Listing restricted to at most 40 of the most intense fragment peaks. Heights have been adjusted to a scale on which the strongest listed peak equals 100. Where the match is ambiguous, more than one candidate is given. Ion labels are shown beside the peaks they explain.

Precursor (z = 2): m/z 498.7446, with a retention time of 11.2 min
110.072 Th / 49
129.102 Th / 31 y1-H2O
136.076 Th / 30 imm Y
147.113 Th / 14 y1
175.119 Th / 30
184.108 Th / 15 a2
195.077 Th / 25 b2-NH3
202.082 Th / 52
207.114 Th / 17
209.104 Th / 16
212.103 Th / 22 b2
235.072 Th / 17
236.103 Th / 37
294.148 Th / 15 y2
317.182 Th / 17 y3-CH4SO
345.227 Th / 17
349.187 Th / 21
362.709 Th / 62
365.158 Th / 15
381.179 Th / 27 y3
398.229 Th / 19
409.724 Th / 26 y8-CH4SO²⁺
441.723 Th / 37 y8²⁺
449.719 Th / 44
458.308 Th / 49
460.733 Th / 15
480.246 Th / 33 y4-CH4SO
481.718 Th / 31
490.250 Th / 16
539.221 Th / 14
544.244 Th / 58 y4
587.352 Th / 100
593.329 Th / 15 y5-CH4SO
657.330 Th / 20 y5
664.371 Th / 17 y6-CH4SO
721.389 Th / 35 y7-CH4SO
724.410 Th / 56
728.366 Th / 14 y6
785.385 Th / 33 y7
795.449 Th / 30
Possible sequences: {"NPGALYSM(+15.99)K": 0.99}
Precursor error: +0.0 ppm
Bonds covered: 8 of 8
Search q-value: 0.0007
Species: Clostridioides difficile
Precursor neutral mass: 995.475 Da
Order not shown by the fragments: none

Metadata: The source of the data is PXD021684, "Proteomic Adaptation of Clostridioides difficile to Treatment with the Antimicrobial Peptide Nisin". Organism: Clostridioides difficile 630. The sample: strain: 630Δerm; genotype: wild type; material: cells; medium: brain heart infusion; treatment: none (control, before nisin); time: 0 min; extract: membrane fraction; method: Q Exactive, top10 DDA. The sample was digested using trypsin. Acquired with HCD fragmentation.